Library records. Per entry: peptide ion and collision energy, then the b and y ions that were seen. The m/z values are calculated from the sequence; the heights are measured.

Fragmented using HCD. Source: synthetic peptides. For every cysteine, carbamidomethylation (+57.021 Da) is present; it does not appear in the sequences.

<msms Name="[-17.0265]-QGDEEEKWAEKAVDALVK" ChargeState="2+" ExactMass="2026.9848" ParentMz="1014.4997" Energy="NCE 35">
<mz_values>147.113 169.061 246.181 284.088 359.265 413.130 430.302 486.790 542.173 545.329 615.348 644.398 657.286 671.216 679.396 692.804 715.435 742.339 743.917 799.852 808.438 835.371 843.530 872.959 891.913 941.447 972.572 985.390 1043.609 1056.427 1185.469 1229.689 1313.564 1357.784 1384.602 1483.670 1486.826 1598.697 1669.734 1782.818</mz_values>
<intensity_values>67 2 94 55 33 100 84 2 84 45 7 21 4 33 21 30 33 16 12 22 7 10 23 8 7 5 21 46 50 33 30 48 11 13 15 11 6 13 5 5</intensity_values>
<ion>"y1" "b2" "y2" "b3" "y3" "b4" "y4" "y9++" "b5" "y5" "y11++" "y6" "b11++" "b6" "y12++" "b12++" "y7" "b13++" "y13++" "b14++" "y14++" "b15++" "y8" "y15++" "b16++" "b17++" "y9" "b8" "y10" "b9" "b10" "y11" "b11" "y12" "b12" "b13" "y13" "b14" "b15" "b16"</ion>
</msms>

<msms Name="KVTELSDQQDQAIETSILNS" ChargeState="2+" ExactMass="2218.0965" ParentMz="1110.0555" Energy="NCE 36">
<mz_values>106.050 220.093 228.171 329.218 333.177 446.261 458.261 533.293 571.345 572.778 636.807 658.377 672.326 728.868 763.383 793.389 843.913 887.429 901.463 1029.521 1144.548 1272.607 1343.644 1456.728</mz_values>
<intensity_values>1 28 8 10 20 3 14 3 35 7 30 14 100 19 3 15 4 4 16 17 21 12 33 15</intensity_values>
<ion>"y1" "y2" "b2" "b3" "y3" "y4" "b4" "y5" "b5" "b10++" "b11++" "b6" "b12++" "b13++" "y7" "b14++" "b15++" "b16++" "b8" "b9" "b10" "b11" "b12" "b13"</ion>
</msms>

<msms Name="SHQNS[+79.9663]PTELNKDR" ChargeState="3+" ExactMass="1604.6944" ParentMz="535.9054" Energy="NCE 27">
<mz_values>175.119 225.098 266.646 290.146 323.188 353.157 387.709 416.653 418.241 438.233 467.200 481.174 486.759 532.284 627.280 634.198 691.309 716.299 774.410 875.458 961.341 972.511</mz_values>
<intensity_values>20 100 5 6 23 18 13 4 9 3 7 4 88 45 13 3 8 13 27 7 11 6</intensity_values>
<ion>"y1" "b2" "y4++" "y2" "y5++" "b3" "y6++" "b7++" "y3" "y7++" "b4" "b8++" "y8++" "y4" "y10++" "b5" "y11++" "b12++" "y6" "y7" "b8" "y8"</ion>
</msms>